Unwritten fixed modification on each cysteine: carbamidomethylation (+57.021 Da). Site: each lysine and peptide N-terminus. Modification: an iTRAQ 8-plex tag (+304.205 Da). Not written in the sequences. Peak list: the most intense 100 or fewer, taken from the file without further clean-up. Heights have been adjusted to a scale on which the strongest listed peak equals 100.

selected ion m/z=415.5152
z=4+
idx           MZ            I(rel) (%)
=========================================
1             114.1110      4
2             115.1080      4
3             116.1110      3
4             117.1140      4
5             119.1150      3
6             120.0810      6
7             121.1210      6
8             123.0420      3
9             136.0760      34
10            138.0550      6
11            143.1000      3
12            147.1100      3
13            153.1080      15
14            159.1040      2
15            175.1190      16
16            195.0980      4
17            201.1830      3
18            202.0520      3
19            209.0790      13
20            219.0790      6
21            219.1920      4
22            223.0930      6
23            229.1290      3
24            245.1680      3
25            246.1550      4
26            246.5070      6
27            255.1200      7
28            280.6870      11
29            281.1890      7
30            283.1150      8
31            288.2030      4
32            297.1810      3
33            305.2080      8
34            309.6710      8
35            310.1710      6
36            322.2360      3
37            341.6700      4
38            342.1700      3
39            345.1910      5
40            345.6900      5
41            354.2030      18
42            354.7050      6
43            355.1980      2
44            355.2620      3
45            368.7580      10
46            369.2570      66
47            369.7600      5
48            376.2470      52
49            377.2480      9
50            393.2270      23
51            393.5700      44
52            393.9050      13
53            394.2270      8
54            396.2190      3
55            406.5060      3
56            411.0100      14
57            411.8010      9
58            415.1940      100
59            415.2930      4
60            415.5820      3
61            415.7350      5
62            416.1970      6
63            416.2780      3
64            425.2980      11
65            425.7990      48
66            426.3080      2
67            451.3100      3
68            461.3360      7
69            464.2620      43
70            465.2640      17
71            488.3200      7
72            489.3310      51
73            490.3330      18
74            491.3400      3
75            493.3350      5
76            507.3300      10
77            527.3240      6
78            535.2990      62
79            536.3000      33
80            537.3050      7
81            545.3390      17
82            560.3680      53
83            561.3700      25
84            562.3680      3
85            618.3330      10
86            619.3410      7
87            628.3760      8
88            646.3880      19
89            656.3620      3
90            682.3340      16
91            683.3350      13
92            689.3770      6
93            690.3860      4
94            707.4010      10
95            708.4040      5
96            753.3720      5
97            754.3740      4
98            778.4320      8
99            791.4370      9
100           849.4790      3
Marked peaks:
ion	m/z
y1	175.1190
y2	288.2030
y4	488.3200
y5	545.3390
y6	646.3880
b1^2	369.2570
b2^2	425.7990
b3^2	507.3300
y5-18	527.3240
y6-18	628.3760
y7-18	791.4370
y7-18^2	396.2190
precursor-18^4	411.0100
imm(Y)	136.0760
reporter	114.1110
reporter	115.1080
reporter	116.1110
reporter	117.1140
reporter	119.1150
reporter	121.1210
b1^2+i	369.7600
Candidates, best first:
* KLYTGSILR (confidence 0.99)
Modified residues: only the fixed ones; Chemical formula: C62[13C]14H131N19[15N]2O19; Calculated monoisotopic mass: 1658.0340 Da; Precursor error: -1.4 ppm; Bonds covered: 7 of 8; Source protein: Heat shock protein 90 (PTTT1_LOCUS36965, A0A8J9SS28); Measured neutral mass: 1658.032 Da

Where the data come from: Organism(s): Phaeodactylum tricornutum. Experimental condition: material: cells. Digest: trypsin. Spectra from LTQ Orbitrap Velos.